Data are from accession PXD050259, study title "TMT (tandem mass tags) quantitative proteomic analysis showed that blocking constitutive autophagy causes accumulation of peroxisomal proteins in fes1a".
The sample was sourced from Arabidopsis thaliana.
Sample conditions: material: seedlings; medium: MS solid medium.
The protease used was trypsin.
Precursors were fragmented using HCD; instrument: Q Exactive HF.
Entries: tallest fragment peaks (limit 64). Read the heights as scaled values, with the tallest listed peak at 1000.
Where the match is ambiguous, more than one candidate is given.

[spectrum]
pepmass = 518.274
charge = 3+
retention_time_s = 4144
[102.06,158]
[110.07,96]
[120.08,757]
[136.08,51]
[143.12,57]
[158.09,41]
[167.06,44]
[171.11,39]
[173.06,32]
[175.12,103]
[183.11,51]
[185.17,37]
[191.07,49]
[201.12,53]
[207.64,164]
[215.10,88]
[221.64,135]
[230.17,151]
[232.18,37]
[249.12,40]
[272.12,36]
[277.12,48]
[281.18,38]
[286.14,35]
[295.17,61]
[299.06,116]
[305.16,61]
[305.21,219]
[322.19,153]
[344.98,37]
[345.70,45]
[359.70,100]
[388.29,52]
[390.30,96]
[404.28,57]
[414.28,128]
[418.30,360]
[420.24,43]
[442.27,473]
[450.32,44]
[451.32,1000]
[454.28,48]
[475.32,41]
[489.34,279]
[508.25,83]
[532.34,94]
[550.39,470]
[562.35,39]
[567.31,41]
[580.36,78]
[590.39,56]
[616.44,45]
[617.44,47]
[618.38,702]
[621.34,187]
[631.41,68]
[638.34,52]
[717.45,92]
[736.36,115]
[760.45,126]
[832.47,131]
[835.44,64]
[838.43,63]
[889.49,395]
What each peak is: y1 175.12, y2 322.19, y4 508.25, y5 621.34, y6 736.36, y7 835.44, b1 442.27, b1 2+ 221.64, b2 2+ 295.17, b3 2+ 359.70, y1-NH3 158.09, y2-NH3 305.16, a1 414.28, internal DLG 286.14, imm(E) 102.06, imm(H) 110.07, imm(F) 120.08, intact tag 305.21
Top candidate: [TMTpro]-HFEVDLGEFR, 0.99
Elemental formula: C65[13C]7H106N16[15N]2O20
Explained intensity: 34%
Taxon: Arabidopsis thaliana
Order not shown by the fragments: G7-E8